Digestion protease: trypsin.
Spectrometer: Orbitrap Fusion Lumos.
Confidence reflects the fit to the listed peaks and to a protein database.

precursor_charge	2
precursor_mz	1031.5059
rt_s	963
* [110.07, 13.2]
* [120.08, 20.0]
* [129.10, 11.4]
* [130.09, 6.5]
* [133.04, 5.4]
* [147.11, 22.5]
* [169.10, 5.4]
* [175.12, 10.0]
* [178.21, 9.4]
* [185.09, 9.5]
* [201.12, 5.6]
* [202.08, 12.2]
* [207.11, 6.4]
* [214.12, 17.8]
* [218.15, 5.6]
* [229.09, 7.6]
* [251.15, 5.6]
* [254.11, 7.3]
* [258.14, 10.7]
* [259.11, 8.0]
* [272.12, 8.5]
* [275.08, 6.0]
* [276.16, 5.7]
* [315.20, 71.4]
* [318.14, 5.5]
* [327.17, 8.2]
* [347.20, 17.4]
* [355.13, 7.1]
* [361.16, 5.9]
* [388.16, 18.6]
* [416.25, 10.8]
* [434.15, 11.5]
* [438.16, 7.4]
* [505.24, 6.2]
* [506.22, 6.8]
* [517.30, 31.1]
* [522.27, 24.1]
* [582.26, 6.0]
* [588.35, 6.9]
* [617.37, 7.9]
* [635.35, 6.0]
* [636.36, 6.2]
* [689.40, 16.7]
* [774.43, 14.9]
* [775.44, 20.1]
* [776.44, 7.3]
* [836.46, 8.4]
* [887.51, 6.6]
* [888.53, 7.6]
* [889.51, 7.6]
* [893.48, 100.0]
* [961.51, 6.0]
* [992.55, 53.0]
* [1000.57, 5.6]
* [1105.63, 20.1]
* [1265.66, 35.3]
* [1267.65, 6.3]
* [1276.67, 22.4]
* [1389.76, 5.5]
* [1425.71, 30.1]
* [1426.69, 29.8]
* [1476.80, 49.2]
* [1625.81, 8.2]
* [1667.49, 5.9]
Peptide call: FSTTSLC(+57.02)C(+57.02)LVGFTAAVATR (prob. 99%)
Modified residues: carbamidomethylation on C7 and carbamidomethylation on C8 | Elemental formula: C89H144N24O28S2 | Monoisotopic mass: 2061.0023 Da | Matched intensity: 42% | Neutral mass: 2060.997 Da | Order taken from the database: F1-T4, S5-L6, A15-V16
Fragment matches: imm. F (120.08) | imm. C(cam) (133.04) | y1 (175.12) | internal SL (201.12) | a2 (207.11) | y2 (276.16) | b3-H2O (318.14) | y3 (347.20) | internal LC(+57.02)C(+57.02) (434.15) | b5-H2O (506.22) | y5 (517.30) | y6 (588.35) | y7 (689.40) | y8 (836.46) | y9 (893.48) | y10 (992.55) | y11 (1105.63) | y12 (1265.66) | y13 (1425.71) | y15 (1625.81)